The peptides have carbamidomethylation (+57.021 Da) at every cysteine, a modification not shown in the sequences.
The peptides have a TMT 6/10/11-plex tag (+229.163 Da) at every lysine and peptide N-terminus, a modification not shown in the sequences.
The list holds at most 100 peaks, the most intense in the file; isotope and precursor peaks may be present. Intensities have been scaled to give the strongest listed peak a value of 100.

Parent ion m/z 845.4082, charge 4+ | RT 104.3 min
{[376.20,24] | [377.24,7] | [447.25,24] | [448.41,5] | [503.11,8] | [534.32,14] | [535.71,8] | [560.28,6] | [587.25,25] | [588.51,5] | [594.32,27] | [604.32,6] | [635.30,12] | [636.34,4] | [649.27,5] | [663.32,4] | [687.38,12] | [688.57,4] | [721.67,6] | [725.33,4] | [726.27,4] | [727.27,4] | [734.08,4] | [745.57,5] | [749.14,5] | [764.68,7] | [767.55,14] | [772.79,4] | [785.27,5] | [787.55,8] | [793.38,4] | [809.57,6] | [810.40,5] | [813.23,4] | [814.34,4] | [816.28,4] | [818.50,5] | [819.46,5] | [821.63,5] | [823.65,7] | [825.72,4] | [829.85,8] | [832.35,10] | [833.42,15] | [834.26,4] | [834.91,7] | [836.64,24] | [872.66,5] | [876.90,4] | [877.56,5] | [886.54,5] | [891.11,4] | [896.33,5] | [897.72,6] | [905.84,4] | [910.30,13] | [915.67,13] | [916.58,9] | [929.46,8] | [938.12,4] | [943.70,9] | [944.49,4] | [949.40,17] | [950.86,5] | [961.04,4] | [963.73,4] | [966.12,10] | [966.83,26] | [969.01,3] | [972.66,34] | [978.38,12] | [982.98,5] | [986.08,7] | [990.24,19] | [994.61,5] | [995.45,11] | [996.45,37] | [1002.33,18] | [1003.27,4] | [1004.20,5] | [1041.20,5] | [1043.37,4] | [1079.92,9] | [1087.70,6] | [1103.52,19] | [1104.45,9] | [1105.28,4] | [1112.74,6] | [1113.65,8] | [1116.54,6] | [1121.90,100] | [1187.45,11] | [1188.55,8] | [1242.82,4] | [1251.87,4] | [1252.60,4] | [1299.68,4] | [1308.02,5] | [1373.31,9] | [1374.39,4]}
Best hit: QVTTEEAQAWCMENGNYPYLETSAK (probable, 90%)
PTMs: only the fixed ones | Chemical formula: C141[13C]8H226N34[15N]2O49S2 | Precursor error: +2.6 ppm | Intensity explained: 28% | Backbone bonds with an ion: 12 of 24 | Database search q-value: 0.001 | Taxon: Mus musculus | Order not fixed by the main ion series: Q1-Q8, M12-E13, N14-Y17, P18-Y19
Peak annotations: [(376.20, "y1"), (377.24, "y1 isotope"), (447.25, "y2"), (448.41, "y2 isotope"), (534.32, "y3"), (594.32, "b9^2+"), (635.30, "y4"), (636.34, "y4 isotope"), (687.38, "b10^2+"), (767.55, "b11^2+"), (793.38, "y12^2+"), (877.56, "y6"), (1116.54, "b8"), (1121.90, "b17^2+"), (1308.02, "b20^2+")]

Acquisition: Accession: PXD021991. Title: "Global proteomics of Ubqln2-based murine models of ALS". The study covers Homo sapiens and Mus musculus. Recorded for this sample: material: hippocampus; tmt channels: Ubqln2 knockout and wild type littermates mixed; method: TMT10-plex SPS-MS3, Orbitrap Fusion; fraction: 1. Enzyme: trypsin. Method used for fragmentation: CID. Fragments were measured at unit resolution, so match them within 0.5 m/z.